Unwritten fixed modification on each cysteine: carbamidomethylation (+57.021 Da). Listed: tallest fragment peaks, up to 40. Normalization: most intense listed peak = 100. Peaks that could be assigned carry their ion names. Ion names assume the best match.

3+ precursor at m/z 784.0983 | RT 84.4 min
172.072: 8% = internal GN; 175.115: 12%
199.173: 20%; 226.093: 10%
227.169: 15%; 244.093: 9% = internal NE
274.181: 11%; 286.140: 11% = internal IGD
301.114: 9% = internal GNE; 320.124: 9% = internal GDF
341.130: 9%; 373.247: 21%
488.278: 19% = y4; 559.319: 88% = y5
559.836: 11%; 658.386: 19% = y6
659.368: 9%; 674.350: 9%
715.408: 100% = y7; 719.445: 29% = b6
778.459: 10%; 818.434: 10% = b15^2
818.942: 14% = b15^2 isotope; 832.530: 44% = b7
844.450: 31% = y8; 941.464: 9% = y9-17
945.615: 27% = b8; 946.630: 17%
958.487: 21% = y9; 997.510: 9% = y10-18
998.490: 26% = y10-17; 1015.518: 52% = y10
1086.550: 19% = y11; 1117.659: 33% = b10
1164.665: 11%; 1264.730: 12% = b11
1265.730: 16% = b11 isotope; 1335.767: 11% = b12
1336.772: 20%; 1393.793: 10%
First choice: LLIIHEIIGDFAGNEGVADVVR
Conf.: 0.99
PTMs: none | Elemental formula: C106H172N28O32 | Precursor mass error: +1.6 ppm | Matched intensity: 77% | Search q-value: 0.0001 | From protein: CW-type domain-containing protein (TGME49_244120, S8FA60) | Position in protein: 1237-1258 | Precursor neutral mass: 2349.273 Da | Stretches of unproven order: L1-E6, G9-D10, D19-R22

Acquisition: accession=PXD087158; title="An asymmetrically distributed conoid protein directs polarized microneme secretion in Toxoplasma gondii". The origin of the sample is Toxoplasma gondii ME49. Peptides were produced with trypsin as the protease.